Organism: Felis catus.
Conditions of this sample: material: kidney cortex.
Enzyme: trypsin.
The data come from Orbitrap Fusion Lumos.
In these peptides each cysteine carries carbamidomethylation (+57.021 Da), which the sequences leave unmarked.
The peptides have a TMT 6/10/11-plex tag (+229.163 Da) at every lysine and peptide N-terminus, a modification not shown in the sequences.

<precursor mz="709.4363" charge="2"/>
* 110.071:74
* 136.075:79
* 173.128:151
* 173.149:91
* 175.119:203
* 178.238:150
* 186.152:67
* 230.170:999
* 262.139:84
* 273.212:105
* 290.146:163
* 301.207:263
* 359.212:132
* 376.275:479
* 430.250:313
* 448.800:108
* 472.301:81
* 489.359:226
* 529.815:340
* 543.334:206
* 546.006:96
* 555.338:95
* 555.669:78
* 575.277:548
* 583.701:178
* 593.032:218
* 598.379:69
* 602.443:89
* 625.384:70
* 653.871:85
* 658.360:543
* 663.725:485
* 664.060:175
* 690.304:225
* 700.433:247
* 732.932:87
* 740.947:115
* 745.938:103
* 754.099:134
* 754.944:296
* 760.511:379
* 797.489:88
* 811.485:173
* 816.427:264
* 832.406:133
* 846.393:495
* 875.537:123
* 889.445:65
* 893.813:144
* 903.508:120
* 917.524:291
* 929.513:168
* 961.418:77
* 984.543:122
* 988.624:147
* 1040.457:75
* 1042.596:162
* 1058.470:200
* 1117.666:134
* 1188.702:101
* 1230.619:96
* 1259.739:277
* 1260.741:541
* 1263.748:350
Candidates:
- AELDGTILK (0.99)
Mods: only the fixed ones | Mass error: -0.9 ppm | Cleavages seen: 7 of 8 | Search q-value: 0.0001 | From protein: Paraspeckle component 1 (PSPC1, A0ABI7ZLU1) | Position in protein: 133-141 | Organism: Felis catus
Ion assignments: intact tag = 230.170, b4 = 658.360, y1 = 376.275, y5 = 760.511, b2 = 430.250, b6 = 816.427, b1 = 301.207, precursor-H2O++ = 700.433, y2 = 489.359, b3 = 543.334, b7 = 929.513, b8 = 1042.596, y7 = 988.624, y8 = 1117.666, y6 = 875.537, a1 = 273.212, y3 = 602.443